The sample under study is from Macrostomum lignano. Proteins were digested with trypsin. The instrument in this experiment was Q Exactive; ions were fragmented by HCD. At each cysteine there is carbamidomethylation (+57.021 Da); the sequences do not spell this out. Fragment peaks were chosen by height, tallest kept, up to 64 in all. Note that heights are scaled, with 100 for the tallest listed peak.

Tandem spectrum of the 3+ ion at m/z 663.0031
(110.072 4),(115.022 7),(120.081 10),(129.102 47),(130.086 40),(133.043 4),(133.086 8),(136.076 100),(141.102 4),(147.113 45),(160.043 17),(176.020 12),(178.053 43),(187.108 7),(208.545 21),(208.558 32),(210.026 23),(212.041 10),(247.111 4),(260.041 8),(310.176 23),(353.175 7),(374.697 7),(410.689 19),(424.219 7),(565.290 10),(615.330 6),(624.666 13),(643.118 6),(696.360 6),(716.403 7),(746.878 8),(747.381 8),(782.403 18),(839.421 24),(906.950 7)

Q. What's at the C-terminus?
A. The residue is lysine (K).

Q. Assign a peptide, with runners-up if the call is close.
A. DNRYRDLPVVYTANYK
Assignment confidence: 99%
Alternatives: nothing close

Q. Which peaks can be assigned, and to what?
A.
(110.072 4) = none,(115.022 7) = none,(120.081 10) = none,(129.102 47) = y1-H2O,(130.086 40) = y1-NH3,(133.043 4) = none,(133.086 8) = none,(136.076 100) = immonium Y,(141.102 4) = none,(147.113 45) = y1,(160.043 17) = none,(176.020 12) = none,(178.053 43) = none,(187.108 7) = none,(208.545 21) = none,(208.558 32) = none,(210.026 23) = none,(212.041 10) = none,(247.111 4) = none,(260.041 8) = none,(310.176 23) = y2,(353.175 7) = b5++,(374.697 7) = none,(410.689 19) = b6++,(424.219 7) = y3,(565.290 10) = b9++,(615.330 6) = none,(624.666 13) = y15+++,(643.118 6) = none,(696.360 6) = b11++,(716.403 7) = none,(746.878 8) = b12++,(747.381 8) = b12++ isotope,(782.403 18) = b13++,(839.421 24) = b14++,(906.950 7) = none